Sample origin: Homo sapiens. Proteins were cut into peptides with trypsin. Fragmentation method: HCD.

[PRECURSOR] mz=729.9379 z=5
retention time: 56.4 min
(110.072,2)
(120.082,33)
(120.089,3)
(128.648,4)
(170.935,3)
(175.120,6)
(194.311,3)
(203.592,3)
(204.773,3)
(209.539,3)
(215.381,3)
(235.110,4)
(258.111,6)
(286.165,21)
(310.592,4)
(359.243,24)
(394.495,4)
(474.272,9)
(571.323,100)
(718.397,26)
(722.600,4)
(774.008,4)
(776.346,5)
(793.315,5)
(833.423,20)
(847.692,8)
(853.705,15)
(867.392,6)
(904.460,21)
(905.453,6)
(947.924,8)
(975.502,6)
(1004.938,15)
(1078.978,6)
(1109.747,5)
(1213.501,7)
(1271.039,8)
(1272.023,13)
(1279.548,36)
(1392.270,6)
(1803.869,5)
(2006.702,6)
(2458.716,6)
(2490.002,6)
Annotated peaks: 110.072 H immonium, 120.082 F immonium, 175.120 y1, 235.110 internal-AY, 258.111 internal-AAD, 286.165 y5(2+), 359.243 y3, 474.272 y4, 571.323 y5, 718.397 y6, 833.423 y7, 904.460 y8, 975.502 y9, 1271.039 b22-NH3(2+), 1279.548 b22(2+)
Assignment: SSNNFNYGAYHSLEAIYHEMDNIAADFPDLAR (90%)
Molecular formula: C161H229N43O53S
Matched intensity: 66%
Source protein: Carboxypeptidase A4 (CPA4, Q9UI42)
Residues: 114-145
Organism: Homo sapiens
Residues whose order the peaks leave open: S1-N22, L30-A31